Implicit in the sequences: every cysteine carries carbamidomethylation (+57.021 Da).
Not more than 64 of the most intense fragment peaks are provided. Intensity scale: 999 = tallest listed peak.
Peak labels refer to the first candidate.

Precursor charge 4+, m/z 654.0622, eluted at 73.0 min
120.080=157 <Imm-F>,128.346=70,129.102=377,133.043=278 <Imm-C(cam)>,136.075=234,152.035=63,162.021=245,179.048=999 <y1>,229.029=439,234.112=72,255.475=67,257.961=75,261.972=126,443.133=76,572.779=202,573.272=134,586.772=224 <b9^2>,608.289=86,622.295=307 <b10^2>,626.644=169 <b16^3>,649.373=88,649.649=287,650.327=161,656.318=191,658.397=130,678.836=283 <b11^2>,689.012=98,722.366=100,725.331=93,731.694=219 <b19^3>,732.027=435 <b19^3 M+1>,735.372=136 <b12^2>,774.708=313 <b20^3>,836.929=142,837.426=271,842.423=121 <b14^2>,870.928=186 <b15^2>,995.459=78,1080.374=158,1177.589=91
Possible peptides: {"KRCEAFGWHAIIVDGHSVEELC": "high, 90%"}
Formula: C114H173N33O34S2 | Mass error: -2.6 ppm | Intensity explained: 48% | Bond coverage: 10 of 21 | Protein's organism: Homo sapiens | Measured neutral mass: 2612.220 Da | Residues whose order the peaks leave open: K1-H9, V13-D14, S17-E19

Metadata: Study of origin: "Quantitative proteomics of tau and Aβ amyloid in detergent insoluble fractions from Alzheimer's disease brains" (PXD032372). Taxon: Homo sapiens. The sample: material: frontal cortex; clinical group: Alzheimer's disease. Digestion was done with Lys-N. Spectra were acquired by HCD fragmentation; the instrument was Orbitrap Eclipse.